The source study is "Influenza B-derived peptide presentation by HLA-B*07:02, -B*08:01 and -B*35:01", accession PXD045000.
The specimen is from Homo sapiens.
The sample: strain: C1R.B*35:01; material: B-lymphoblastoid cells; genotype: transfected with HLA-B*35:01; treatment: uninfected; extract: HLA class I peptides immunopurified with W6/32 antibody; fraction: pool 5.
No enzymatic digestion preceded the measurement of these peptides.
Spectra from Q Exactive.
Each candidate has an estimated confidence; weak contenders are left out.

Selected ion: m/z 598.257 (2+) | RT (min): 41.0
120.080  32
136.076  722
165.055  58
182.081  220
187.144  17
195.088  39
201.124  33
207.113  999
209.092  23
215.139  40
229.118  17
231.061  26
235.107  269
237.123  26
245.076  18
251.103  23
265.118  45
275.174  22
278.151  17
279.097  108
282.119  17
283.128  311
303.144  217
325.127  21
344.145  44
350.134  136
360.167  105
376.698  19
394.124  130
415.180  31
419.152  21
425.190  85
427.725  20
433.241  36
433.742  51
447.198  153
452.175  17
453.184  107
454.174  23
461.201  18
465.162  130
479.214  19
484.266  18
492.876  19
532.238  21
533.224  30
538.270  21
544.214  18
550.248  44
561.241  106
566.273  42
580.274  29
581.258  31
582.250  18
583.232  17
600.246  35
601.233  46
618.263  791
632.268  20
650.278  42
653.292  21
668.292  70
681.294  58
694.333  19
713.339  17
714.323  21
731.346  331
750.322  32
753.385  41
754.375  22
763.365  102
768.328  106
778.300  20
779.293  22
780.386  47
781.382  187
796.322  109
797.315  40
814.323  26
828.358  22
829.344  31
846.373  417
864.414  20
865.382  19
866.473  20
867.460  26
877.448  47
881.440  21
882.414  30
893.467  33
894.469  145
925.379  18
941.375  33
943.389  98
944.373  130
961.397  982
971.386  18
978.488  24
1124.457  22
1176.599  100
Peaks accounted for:
ion	m/z
y2 +HF	303.144
y3 +G	360.167
y4 +S	447.198
y5 +N	561.241
y6 +G	618.263
y7 +L	731.346
y8 +D	846.373
y9 +D	961.397
y10 +Y	1124.457
b2 +AY	235.107
b3 +D	350.134
b4 +D	465.162
y5-17	544.214
y6-18	600.246
y6-17	601.233
y7-18	713.339
y7-17	714.323
y8-18	828.358
y8-17	829.344
y8-17^2	415.180
y9-18	943.389
y9-17	944.373
a2	207.113
internal-GH	195.088
internal-DL-28	201.124
internal-DL	229.118
internal-DD	231.061
internal-YD-28	251.103
internal-YD	279.097
internal-SGH	282.119
internal-DDL	344.145
internal-YDD	394.124
immonium F	120.080
immonium Y	136.076
Best match: AYDDLGNSGHF (99%)
Mods: none; Elemental formula: C52H70N14O19; Explained intensity: 67%; Source protein: Dipeptidyl peptidase 1 (CTSC, P53634); Residues: 74-84; Taxon: Homo sapiens